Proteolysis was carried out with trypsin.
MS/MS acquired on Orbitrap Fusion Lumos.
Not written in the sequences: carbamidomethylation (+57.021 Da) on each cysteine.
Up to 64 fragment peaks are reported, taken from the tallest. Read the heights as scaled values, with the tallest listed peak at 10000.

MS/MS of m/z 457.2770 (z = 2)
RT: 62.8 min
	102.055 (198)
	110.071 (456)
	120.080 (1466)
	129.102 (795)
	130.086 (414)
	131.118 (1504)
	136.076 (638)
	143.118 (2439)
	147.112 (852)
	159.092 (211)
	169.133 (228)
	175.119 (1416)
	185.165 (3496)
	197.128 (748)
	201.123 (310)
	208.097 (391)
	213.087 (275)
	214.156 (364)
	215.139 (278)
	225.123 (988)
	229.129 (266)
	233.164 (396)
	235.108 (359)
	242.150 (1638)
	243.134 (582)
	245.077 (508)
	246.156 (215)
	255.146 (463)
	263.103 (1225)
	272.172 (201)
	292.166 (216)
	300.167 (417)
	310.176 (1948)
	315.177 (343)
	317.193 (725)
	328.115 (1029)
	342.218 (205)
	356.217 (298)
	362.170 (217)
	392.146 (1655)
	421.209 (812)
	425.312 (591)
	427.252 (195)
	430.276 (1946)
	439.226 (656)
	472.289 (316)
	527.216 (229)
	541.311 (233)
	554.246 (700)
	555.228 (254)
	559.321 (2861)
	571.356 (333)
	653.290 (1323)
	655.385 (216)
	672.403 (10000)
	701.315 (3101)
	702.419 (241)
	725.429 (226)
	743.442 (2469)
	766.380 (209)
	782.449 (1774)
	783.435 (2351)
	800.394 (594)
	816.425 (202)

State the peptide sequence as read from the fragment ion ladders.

The uncharged mass of the precursor at m/z 457.2770 (2+) is 912.539 Da.

Stepping through the y ions from the C-terminus, beginning from water plus a proton (19.018):
y1 175.119: +156.101 = R
y2 246.156: +71.037 = A
y3 317.193: +71.037 = A
y4 430.276: +113.083 = L/I
y5 559.321: +129.045 = E
y6 672.403: +113.082 = L/I
Gap from the last y ion to MH+: 241.14 = a gap consistent with L/I + Q

From these steps alone: <241.14>LELAAR. Read L as L or I.

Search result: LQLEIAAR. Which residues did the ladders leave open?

LQ accounts for the 241.14 gap (calc. 241.143).
Peptide mass: 912.539 Da (calculated).

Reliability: 99%
Labelled peaks: y6 672.403, y5 559.321, y7-NH3 783.435, y4 430.276, y7-H2O 782.449, b2 242.150, y1 175.119, b2-NH3 225.123, y3 317.193, int. LE 243.134, y3-NH3 300.167, a2 214.156, int. LEI 356.217, int. LE-CO 215.139, y2-NH3 229.129, y5-H2O 541.311, y2 246.156, Imm-E 102.055, int. LEIA 427.252